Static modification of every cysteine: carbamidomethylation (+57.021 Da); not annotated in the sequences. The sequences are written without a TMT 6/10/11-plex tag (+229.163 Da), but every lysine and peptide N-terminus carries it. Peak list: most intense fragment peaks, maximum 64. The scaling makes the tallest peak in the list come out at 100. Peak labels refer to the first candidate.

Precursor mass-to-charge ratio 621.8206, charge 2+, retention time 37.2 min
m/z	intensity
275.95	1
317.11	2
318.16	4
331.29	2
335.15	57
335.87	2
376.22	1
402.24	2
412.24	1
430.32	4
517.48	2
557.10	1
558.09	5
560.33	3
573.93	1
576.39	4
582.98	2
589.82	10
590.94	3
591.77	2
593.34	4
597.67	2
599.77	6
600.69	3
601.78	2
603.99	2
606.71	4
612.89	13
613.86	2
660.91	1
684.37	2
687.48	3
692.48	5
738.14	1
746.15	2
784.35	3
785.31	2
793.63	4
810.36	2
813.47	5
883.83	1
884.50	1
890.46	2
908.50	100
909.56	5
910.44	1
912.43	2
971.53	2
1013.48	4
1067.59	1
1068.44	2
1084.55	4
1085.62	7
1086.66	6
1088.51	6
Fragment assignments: {"908.50": "b6", "335.15": "y2", "612.89": "precursor-H2O^2", "692.48": "b4", "813.47": "y6", "909.56": "b6 13C", "793.63": "b5", "318.16": "y2-NH3", "593.34": "b3", "576.39": "b3-NH3", "430.32": "b2", "912.43": "y7"}
Assignment: TVYVTDCR [firm]
Modifications: only the fixed ones | Elemental formula: C50[13C]4H88N13[15N]O17S | Calculated mass: 1241.6277 Da | Precursor mass error: -0.9 ppm | Matched intensity: 64% | Bond coverage: 6 of 7 | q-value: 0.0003 | Protein match: Zinc finger protein 618 (ZNF618, Q5T7W0) | Residues: 613-620 | Taxon: Homo sapiens | Measured neutral mass: 1241.627 Da | Residues the ladder does not order: C7-R8

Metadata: Organism(s): Homo sapiens. Recorded for this sample: fraction: 18. The protein sample was treated with trypsin for digestion. Instrument: Orbitrap Fusion Lumos, CID. Low-resolution MS/MS; allow 0.5 m/z on fragment masses.